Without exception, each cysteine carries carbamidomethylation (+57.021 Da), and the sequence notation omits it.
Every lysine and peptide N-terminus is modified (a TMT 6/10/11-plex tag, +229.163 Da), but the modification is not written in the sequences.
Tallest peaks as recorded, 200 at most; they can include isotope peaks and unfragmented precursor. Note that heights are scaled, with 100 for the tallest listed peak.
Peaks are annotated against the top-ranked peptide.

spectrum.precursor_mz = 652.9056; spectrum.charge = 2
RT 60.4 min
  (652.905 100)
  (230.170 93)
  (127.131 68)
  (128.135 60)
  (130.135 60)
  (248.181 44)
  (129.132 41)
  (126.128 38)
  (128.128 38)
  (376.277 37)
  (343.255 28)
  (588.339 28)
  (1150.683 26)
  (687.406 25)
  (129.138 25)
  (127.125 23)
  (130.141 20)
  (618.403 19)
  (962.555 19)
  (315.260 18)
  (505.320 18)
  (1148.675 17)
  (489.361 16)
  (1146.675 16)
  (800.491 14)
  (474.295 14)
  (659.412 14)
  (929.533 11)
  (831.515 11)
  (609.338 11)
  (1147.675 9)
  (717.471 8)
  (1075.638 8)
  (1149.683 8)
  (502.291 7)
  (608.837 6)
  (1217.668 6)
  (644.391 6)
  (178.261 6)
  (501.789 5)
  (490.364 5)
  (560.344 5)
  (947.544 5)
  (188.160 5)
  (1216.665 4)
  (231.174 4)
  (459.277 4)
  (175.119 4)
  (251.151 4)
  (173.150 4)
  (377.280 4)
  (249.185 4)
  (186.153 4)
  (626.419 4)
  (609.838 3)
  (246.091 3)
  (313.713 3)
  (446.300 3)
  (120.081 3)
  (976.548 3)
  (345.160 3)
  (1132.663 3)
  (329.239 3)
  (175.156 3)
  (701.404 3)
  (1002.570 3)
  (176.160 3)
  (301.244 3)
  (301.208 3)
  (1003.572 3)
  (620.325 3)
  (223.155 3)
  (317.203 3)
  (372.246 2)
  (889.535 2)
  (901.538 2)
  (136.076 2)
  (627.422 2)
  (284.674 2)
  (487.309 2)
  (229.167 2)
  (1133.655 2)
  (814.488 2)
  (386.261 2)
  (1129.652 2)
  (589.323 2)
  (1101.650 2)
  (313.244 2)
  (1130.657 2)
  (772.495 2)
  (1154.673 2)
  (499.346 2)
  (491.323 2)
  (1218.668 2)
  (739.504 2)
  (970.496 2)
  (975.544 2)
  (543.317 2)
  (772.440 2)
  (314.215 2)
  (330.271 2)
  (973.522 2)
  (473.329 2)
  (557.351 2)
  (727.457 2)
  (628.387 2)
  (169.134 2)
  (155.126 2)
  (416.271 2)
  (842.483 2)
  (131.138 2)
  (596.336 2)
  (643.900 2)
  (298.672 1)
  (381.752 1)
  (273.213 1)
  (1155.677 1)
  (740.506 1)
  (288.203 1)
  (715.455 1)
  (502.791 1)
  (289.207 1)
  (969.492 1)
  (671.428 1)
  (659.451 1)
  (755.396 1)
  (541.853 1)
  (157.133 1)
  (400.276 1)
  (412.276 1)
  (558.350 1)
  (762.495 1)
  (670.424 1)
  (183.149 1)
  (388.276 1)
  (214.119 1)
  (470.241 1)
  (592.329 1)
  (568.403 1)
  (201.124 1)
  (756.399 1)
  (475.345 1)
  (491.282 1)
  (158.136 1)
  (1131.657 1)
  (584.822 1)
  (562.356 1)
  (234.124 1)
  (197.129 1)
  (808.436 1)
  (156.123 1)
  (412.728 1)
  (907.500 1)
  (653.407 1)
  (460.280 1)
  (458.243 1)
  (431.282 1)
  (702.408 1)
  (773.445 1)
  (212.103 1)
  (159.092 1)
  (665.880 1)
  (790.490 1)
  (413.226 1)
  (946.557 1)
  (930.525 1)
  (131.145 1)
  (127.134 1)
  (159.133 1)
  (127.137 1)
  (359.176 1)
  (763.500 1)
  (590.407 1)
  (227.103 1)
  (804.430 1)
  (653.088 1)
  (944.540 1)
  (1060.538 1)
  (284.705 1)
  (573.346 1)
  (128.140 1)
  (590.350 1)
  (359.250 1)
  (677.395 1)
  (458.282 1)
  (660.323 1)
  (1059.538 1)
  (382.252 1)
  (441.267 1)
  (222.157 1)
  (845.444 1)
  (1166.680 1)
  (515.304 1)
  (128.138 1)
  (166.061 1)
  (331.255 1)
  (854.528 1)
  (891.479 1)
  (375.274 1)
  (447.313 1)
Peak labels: {"126.128": "reporter", "127.125": "reporter", "127.131": "reporter", "127.134": "reporter", "127.137": "reporter", "128.128": "reporter", "128.135": "reporter", "128.138": "reporter", "128.140": "reporter", "129.132": "reporter", "129.138": "reporter", "130.135": "reporter", "130.141": "reporter", "131.138": "reporter", "131.145": "reporter", "230.170": "tag ion", "231.174": "tag ion iso1", "315.260": "a1", "343.255": "b1", "345.160": "int. MNV", "359.250": "y1-NH3", "376.277": "y1", "377.280": "y1 iso1", "446.300": "a2", "458.243": "int. MNVI", "474.295": "b2", "487.309": "y2-H2O", "505.320": "y2", "560.344": "a3", "588.339": "b3", "618.403": "y3", "643.900": "parent-H2O(2+)", "644.391": "parent-NH3(2+)", "652.905": "parent(2+)", "653.407": "parent(2+) iso1", "659.412": "a4", "687.406": "b4", "717.471": "y4", "772.495": "a5", "800.491": "b5", "814.488": "y5-NH3", "831.515": "y5", "901.538": "a6", "929.533": "b6", "944.540": "y6-H2O", "962.555": "y6"}
Plausible peptides: {"LMNVIEK": 0.99}
Modifications: only the fixed ones
Share of listed intensity explained: 67%
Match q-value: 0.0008
Measured neutral mass: 1303.797 Da
Order not fixed by the main ion series: none

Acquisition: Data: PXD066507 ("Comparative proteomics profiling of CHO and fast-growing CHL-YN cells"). Sample from Cricetulus griseus. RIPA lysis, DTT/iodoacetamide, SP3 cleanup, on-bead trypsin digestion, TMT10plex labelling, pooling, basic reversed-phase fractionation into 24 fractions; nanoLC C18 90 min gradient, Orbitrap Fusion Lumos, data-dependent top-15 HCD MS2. Recorded for this sample: tmt channels: CHO-K1-IgG cells, CHL-YN-IgG cells, lung tissue (triplicates); fraction: 24. Cleavage enzyme: trypsin. Fragment spectra were generated by HCD and measured on Orbitrap Fusion Lumos.